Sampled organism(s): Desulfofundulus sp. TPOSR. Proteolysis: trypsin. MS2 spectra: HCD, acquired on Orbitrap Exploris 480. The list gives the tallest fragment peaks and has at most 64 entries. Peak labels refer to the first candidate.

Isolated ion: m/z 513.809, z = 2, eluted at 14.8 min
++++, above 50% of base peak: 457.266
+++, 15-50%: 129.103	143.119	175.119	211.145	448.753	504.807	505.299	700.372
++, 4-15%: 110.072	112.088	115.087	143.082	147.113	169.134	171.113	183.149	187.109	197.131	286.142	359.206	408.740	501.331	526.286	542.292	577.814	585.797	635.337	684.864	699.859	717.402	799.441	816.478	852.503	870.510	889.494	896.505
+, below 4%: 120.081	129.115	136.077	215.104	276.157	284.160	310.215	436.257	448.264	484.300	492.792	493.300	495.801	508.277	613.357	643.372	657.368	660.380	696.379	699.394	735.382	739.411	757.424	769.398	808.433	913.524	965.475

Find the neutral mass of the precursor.
M = (m/z − 1.00728) × 2 = 1025.603 Da.

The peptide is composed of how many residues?
A total of 9 residues.

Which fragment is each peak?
{"y1": 175.119, "y4": 501.331, "y6": 717.402, "y6 2+": 359.206, "y7": 816.478, "y7 2+": 408.740, "y8": 913.524, "y8 2+": 457.266, "b2": 211.145, "b3": 310.215, "b5": 526.286, "b8": 852.503, "y4-NH3": 484.300, "y6-H2O": 699.394, "y6-NH3": 700.372, "y7-NH3": 799.441, "y8-NH3": 896.505, "y8-H2O 2+": 448.264, "y8-NH3 2+": 448.753, "b5-H2O": 508.277, "a2": 183.149, "parent-H2O 2+": 504.807, "parent-NH3 2+": 505.299, "internal LG-CO": 143.119, "internal PV-CO": 169.134, "internal LG": 171.113, "internal VS": 187.109, "internal PV": 197.131, "internal PVS": 284.160, "immonium R-NH3": 112.088, "immonium R": 129.115}

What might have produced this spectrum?
1) LPVSELGRR | near certain

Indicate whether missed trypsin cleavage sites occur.
Cleavage did not occur after R8; the total is 1.

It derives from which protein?
DNA helicase/exodeoxyribonuclease V, subunit B (SAMN02745219_01957, A0A1M6HA41, Desulfofundulus thermosubterraneus), residues 82 to 90.

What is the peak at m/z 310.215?
Identity of m/z 310.215: b3 - the first 3 residues (LPV), charge 1+.